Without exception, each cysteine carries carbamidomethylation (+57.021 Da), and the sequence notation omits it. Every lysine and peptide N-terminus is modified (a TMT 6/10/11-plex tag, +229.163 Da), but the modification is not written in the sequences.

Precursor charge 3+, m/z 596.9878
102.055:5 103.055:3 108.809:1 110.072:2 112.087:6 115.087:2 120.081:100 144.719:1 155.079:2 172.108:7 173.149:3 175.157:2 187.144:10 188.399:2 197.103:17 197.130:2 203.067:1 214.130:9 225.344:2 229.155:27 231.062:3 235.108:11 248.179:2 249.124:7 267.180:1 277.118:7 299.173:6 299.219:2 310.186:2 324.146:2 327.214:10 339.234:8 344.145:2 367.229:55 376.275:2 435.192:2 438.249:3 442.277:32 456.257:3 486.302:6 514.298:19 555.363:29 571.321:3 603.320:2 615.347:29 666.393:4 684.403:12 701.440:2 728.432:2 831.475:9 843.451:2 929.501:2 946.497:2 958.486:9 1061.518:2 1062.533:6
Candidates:
  HFTIDDFEIGRPL, 0.99
Modifications: only the fixed ones
Elemental formula: C80[13C]4H126N19[15N]O23
Theoretical neutral mass: 1787.9409 Da
Error: +0.4 ppm
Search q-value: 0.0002
Measured neutral mass: 1787.942 Da
Cleavage: one end was not made by the enzyme
Order not shown by the fragments: G10-R11, P12-L13
Marked peaks: 102.055 is imm(E); 110.072 is imm(H); 112.087 is imm(R-NH3); 120.081 is imm(F); 203.067 is internal-DD-CO; 214.130 is internal-GR; 229.155 is y(2); 231.062 is internal-DD; 249.124 is internal-FT; 277.118 is internal-FE; 299.173 is b(3)-H2O++; 327.214 is internal-IGR; 339.234 is a(1); 344.145 is internal-IDD; 367.229 is b(1); 442.277 is y(4); 456.257 is internal-EIGR; 486.302 is a(2); 514.298 is b(2); 555.363 is y(5); 615.347 is b(3); 666.393 is y(6)-H2O; 684.403 is y(6); 728.432 is b(4); 831.475 is y(7); 843.451 is b(5); 946.497 is y(8); 958.486 is b(6); 1061.518 is y(9)

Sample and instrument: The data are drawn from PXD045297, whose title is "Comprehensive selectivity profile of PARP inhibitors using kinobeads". Organism: Homo sapiens. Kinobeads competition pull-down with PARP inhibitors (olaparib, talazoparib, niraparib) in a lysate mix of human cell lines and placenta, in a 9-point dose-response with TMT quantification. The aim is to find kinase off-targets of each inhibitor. Recorded for this sample: material: lysate mix of HEK293, K-562, HepG2 cells and placenta; method: kinobeads pull-down, TMT labelled. The digesting enzyme was trypsin.